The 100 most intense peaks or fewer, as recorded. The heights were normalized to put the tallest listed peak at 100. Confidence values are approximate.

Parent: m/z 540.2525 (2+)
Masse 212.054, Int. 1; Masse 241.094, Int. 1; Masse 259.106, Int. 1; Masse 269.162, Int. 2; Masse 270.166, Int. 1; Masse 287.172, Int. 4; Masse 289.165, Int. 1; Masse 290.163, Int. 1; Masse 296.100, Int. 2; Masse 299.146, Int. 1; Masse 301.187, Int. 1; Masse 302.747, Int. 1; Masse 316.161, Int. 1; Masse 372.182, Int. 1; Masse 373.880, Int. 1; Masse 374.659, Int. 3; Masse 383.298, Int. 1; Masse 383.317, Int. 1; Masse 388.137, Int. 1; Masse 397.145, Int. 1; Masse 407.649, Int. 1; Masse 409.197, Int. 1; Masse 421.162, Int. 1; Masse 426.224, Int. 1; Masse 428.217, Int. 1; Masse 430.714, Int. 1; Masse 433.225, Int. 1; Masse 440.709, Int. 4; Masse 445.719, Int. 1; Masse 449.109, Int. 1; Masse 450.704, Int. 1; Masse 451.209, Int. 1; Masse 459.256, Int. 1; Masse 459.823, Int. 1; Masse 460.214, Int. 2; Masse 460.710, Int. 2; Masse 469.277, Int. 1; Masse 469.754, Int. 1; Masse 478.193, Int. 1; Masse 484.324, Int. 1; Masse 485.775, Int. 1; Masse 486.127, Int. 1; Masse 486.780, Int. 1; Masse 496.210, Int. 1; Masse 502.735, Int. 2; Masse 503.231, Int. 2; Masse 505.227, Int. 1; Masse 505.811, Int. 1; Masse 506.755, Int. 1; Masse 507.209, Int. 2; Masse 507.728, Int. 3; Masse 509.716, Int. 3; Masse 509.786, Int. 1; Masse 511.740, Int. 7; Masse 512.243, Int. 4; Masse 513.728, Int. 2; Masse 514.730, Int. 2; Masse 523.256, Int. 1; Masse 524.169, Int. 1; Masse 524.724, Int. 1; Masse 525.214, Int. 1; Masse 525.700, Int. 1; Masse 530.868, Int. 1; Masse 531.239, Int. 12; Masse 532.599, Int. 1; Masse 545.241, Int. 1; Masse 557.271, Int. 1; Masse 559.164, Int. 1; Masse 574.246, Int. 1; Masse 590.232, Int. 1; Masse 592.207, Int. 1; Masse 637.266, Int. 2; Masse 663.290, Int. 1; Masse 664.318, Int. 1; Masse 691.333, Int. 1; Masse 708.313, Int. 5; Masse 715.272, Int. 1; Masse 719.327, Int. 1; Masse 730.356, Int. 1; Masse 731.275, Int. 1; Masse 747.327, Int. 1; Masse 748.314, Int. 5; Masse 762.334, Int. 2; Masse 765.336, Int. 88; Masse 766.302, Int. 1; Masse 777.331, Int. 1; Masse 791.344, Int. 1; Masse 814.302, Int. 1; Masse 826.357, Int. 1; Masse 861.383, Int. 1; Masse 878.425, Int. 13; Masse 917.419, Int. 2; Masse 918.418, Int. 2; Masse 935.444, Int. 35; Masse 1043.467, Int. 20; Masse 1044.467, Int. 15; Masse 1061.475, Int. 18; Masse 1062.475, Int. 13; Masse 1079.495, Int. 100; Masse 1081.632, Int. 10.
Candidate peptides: {"GSGIGNAN[-17.0265]HNR": "30%", "GSGIGN[-17.0265]ANHNR": "30%", "GSGIGNANHN[-17.0265]R": "15%"}
Annotated peaks, taking the likeliest candidate:
| m/z | ion |
|---|---|
| 1079.50 | parent |
| 765.34 | y7 |
| 935.44 | y9 |
| 878.43 | y8 |
| 531.24 | parent-H2O^2 |
| 511.74 | y10^2 |
| 708.31 | y6 |
| 748.31 | y7-NH3 |
| 512.24 | y10^2 isotope |
| 374.66 | y7-NH3^2 |
| 503.23 | y10-NH3^2 |
| 502.74 | y10-H2O^2 |
| 637.27 | b8-NH3 |
| 372.18 | b5 |
| 409.20 | y3-NH3 |
| 289.17 | y2 |
| 505.23 | y4-H2O |
| 861.38 | y8-NH3 |
| 426.22 | y3 |
| 557.27 | b7 |
| 791.34 | b9 |

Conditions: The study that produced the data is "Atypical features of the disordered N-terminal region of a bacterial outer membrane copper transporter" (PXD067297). Derived from Caulobacter vibrioides NA1000. Protease: trypsin. The spectra were recorded on timsTOF Pro.